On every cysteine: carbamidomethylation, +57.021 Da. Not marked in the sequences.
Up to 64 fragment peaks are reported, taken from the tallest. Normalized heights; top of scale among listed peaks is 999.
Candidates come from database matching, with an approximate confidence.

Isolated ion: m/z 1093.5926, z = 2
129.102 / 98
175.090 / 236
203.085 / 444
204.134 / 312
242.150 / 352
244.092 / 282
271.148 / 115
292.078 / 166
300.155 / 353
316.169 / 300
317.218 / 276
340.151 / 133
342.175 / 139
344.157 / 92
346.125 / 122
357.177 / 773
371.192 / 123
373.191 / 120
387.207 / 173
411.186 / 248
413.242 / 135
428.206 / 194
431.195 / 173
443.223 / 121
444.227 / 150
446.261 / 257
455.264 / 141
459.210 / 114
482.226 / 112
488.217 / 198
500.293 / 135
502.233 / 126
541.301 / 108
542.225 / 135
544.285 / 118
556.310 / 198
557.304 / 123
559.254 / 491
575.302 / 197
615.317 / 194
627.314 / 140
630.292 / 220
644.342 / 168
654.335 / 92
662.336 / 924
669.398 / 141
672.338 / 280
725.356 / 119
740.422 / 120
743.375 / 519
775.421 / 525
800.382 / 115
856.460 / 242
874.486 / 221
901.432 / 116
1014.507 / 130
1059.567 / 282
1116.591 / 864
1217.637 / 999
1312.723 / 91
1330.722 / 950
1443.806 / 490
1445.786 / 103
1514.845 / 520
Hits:
* AMLQDIAILTGGQVISEELGK [confident]
Elemental formula: C95H164N24O32S
Calculated monoisotopic mass: 2185.1664 Da
Explained intensity: 76%
Bonds covered: 17 of 20
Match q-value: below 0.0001
Source protein: Chaperonin GroEL (groEL, A0AAI8QI73)
Organism: Helicobacter cinaedi
Observed mass: 2185.171 Da
Assigned peaks:
y1-H2O	129.10
a2	175.09
b2	203.09
y2	204.13
internal LQ	242.15
internal QD	244.09
internal DIA	300.16
b3	316.17
y3	317.22
internal GGQV	342.18
internal TGGQ	344.16
internal SEE	346.13
internal LQD	357.18
internal MLQ	373.19
internal DIAI	413.24
b4	444.23
y4	446.26
internal ISEE	459.21
internal MLQD	488.22
b5-NH3	542.23
b5	559.25
y5	575.30
a6	644.34
b6-H2O	654.34
y6	662.34
b6	672.34
b7	743.38
y7	775.42
b8	856.46
y8	874.49
y10	1059.57
y11	1116.59
y12	1217.64
y13	1330.72
y14	1443.81
y15	1514.85

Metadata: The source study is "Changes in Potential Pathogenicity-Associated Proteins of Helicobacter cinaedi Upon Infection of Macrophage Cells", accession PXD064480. Sample origin: Helicobacter cinaedi CCUG 18818 = ATCC BAA-847. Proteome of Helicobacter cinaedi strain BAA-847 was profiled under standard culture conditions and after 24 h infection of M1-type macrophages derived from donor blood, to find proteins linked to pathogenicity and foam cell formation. The digesting enzyme was trypsin. Source instrument: Q Exactive HF.